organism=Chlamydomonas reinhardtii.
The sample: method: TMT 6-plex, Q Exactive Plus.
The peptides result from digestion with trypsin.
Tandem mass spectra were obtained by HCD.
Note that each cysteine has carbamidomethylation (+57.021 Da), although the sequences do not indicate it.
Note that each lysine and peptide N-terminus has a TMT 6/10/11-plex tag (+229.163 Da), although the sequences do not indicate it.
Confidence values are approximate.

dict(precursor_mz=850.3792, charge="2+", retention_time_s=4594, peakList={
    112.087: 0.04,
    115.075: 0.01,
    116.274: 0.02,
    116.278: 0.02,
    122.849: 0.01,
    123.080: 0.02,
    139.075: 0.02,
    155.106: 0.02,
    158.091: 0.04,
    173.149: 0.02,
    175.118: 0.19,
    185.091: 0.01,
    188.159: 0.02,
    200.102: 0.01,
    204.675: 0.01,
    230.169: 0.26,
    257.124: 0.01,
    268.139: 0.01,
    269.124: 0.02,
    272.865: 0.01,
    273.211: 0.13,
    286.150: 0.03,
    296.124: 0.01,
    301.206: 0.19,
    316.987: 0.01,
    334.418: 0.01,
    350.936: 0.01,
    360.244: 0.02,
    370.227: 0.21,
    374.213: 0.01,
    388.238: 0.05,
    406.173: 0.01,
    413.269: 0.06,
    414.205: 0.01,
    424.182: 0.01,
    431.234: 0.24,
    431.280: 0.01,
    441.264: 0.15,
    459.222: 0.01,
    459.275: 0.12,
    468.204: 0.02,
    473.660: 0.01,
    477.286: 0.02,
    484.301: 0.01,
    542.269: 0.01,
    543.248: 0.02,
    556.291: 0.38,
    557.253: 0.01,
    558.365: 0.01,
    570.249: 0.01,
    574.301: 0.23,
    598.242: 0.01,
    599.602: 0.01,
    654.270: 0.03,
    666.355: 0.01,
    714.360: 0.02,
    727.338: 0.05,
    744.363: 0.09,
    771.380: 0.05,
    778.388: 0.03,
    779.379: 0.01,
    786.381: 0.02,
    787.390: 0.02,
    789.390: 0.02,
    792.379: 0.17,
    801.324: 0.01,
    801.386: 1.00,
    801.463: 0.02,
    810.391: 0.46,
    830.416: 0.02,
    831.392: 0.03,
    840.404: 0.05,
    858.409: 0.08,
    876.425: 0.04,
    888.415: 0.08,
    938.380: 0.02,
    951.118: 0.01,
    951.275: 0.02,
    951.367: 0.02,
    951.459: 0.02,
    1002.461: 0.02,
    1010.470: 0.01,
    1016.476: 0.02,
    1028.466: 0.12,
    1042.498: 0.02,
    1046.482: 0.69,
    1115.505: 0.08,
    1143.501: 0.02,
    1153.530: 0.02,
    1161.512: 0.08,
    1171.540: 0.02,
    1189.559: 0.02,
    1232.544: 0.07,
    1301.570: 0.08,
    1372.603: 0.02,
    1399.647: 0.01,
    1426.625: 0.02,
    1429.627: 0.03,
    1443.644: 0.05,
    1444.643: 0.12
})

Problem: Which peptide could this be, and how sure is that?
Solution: AS(ph)ADGTGSPSEGAQR
Conf.: almost certain
Close rivals: n/a

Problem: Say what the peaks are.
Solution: 175.118 [y1], 374.213 [y3], 431.234 [y4], 744.363 [y7], 831.392 [y8], 888.415 [y9], 1046.482 [y11], 1161.512 [y12], 1232.544 [y13], 301.206 [b1], 468.204 [b2], 654.270 [b4], 158.091 [y1-NH3], 286.150 [y2-NH3], 414.205 [y4-NH3], 542.269 [y5-H2O], 543.248 [y5-NH3], 727.338 [y7-NH3], 1028.466 [y11-H2O], 1143.501 [y12-H2O], 1301.570 [y14-H3PO4], 370.227 [b2-H3PO4], 441.264 [b3-H3PO4], 556.291 [b4-H3PO4], 714.360 [b6-H3PO4], 771.380 [b7-H3PO4], 858.409 [b8-H3PO4], 938.380 [b8-H2O], 1042.498 [b10-H3PO4], 1171.540 [b11-H3PO4], 273.211 [a1], 801.386 [prec-H3PO4++], 185.091 [internal SP], 200.102 [internal AQ], 257.124 [internal GAQ], 570.249 [internal PSEGAQ], 112.087 [imm(R-NH3)], 230.169 [tag ion]

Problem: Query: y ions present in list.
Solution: y1, y3, y4, y7, y8, y9, y11, y12 and y13.

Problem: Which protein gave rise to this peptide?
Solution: PLAT domain-containing protein (CHLRE_03g166800v5, A0A2K3DWS6), residues 1075 to 1089.